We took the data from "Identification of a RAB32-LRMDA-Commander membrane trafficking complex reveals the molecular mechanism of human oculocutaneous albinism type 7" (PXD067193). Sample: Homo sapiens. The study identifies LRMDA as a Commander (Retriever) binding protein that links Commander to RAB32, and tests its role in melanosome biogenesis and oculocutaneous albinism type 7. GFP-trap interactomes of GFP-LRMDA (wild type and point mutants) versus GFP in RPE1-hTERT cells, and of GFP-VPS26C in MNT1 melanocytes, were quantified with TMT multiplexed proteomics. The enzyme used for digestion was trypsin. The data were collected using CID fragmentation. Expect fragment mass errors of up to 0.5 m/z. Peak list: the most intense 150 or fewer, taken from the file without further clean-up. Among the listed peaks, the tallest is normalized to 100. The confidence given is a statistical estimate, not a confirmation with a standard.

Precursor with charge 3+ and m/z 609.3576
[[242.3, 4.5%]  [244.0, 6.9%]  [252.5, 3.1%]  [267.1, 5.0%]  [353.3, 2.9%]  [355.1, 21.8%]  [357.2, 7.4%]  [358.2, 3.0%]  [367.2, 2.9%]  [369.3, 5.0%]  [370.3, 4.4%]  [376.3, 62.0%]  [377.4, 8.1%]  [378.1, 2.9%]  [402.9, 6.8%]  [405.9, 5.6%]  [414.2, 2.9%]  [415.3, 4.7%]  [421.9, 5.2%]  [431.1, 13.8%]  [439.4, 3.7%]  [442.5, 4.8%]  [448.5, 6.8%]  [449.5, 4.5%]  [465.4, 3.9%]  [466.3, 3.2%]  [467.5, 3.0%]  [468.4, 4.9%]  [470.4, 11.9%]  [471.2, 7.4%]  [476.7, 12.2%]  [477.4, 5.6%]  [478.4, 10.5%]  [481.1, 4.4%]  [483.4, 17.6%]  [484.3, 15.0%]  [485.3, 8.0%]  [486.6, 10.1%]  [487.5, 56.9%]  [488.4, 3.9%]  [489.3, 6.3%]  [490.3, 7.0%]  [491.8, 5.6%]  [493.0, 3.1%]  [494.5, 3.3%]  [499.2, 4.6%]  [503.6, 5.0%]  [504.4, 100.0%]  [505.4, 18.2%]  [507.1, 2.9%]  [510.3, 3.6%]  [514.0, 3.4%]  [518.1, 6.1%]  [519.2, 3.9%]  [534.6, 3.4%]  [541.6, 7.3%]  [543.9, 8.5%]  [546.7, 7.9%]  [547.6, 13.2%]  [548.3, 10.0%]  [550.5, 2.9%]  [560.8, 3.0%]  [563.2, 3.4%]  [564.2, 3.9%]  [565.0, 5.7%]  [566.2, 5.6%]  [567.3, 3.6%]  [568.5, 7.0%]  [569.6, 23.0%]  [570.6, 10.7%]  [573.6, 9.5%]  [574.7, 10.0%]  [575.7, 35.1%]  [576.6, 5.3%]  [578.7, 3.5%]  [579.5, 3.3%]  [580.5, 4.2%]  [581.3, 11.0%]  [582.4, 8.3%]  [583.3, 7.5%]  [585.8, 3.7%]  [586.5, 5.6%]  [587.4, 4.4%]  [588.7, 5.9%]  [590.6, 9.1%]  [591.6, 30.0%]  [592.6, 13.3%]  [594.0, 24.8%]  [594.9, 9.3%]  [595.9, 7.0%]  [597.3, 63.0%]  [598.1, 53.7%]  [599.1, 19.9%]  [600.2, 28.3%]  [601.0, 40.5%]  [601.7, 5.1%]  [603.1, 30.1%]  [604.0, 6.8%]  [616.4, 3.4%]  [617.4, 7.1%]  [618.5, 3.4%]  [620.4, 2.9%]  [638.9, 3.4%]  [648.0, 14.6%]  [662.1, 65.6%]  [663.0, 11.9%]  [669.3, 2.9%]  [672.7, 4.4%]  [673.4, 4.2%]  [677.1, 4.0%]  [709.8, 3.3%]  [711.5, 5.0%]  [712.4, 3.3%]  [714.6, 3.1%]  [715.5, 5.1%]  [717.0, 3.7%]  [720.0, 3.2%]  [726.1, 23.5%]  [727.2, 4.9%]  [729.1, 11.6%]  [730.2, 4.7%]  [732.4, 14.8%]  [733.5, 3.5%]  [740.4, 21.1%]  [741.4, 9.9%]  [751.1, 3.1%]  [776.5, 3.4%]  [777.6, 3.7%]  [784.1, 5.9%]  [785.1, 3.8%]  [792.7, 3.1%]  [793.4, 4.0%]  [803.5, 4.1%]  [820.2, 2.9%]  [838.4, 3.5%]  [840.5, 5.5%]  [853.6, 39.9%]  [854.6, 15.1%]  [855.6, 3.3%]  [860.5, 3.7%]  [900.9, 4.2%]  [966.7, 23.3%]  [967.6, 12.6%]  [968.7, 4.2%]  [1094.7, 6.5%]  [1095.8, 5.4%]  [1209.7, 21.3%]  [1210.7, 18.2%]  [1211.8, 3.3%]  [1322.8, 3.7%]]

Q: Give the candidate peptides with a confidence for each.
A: IQQLQEILQDLQK[TMT6plex] [confident, 99%]

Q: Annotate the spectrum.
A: 376.3 is y1; 504.4 is y2; 732.4 is y4; 860.5 is y5; 431.1 is y5 2+; 487.5 is y6 2+; 543.9 is y7 2+; 729.1 is y10 2+; 242.3 is b2; 483.4 is b4; 740.4 is b6; 853.6 is b7; 966.7 is b8; 1094.7 is b9; 1209.7 is b10; 1322.8 is b11; 662.1 is b11 2+; 726.1 is b12 2+; 478.4 is y6-H2O 2+; 465.4 is b4-H2O; 377.4 is y1 iso1; 505.4 is y2 iso1; 733.5 is y4 iso1; 741.4 is b6 iso1; 854.6 is b7 iso1; 967.6 is b8 iso1; 1095.8 is b9 iso1; 1210.7 is b10 iso1

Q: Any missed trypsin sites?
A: Missed sites: 0.